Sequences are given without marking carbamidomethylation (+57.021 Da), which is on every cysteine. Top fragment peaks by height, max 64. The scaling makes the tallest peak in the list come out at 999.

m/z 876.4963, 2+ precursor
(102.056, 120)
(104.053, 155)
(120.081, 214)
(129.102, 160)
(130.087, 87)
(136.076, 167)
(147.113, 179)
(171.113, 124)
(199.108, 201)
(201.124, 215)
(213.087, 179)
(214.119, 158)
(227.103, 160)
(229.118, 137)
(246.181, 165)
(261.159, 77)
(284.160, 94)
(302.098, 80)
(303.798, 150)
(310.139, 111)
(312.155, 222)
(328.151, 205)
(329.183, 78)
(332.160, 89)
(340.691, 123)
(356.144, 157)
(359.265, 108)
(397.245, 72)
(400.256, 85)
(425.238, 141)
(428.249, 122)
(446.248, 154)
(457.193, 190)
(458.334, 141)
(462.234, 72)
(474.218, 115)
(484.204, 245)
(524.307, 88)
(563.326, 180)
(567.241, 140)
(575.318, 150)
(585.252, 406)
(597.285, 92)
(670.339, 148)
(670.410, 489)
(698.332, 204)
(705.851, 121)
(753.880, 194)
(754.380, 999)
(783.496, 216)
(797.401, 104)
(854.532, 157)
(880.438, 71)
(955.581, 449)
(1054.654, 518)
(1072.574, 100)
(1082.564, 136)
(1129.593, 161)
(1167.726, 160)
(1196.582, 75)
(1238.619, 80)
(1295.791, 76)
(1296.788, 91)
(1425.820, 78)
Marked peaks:
- y1, 147.113
- y2, 246.181
- y3, 359.265
- y4, 458.334
- y6, 670.410
- y7, 783.496
- y8, 854.532
- y9, 955.581
- y10, 1054.654
- y11, 1167.726
- y12, 1295.791
- b2, 199.108
- b3, 328.151
- b4, 457.193
- b5, 585.252
- b6, 698.332
- b7, 797.401
- b10, 1082.564
- y1-H2O, 129.102
- y1-NH3, 130.087
- b3-H2O, 310.139
- b5-H2O, 567.241
- b8-H2O, 880.438
- a2, 171.113
- a6, 670.339
- internal-VT, 201.124
- internal-PD, 213.087
- internal-PE, 227.103
- internal-PDV, 312.155
- internal-PEE, 356.144
- internal-LPDV, 425.238
- internal-PEEQ, 484.204
- internal-PDVLV, 524.307
- internal-PEEQI, 597.285
- immonium E, 102.056
- y12 isotope, 1296.788
Peptide: TPEEQIVTALPDVLVK, confident, 99%
Error: +3.6 ppm
Cleavages seen: 13 of 15
Measured neutral mass: 1750.978 Da

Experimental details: The sample comes from Actinia fragacea. Sample details: extract: SDT buffer protein extract, trypsin digest. Protein cleavage by trypsin. The mass spectrometer used was Q Exactive HF, with HCD as the fragmentation method.